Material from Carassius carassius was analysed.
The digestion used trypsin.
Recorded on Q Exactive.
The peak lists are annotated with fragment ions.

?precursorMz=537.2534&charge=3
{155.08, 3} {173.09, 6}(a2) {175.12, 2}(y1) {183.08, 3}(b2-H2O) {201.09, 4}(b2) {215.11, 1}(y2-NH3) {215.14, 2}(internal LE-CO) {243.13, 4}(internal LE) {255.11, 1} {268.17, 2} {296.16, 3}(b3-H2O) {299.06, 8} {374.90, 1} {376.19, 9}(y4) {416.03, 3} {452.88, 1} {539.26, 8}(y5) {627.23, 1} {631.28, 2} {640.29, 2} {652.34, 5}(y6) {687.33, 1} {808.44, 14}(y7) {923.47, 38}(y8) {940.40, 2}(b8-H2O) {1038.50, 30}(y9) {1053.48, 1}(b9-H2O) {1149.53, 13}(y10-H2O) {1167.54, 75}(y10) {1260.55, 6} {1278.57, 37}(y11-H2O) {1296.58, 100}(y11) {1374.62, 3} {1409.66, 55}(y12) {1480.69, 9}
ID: EALEEDDRLYGSGR, 0.99
Modifications: none | Theoretical neutral mass: 1608.7380 Da | Explained intensity: 90% | Bond coverage: 10 of 13 | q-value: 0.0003 | Precursor neutral mass: 1608.738 Da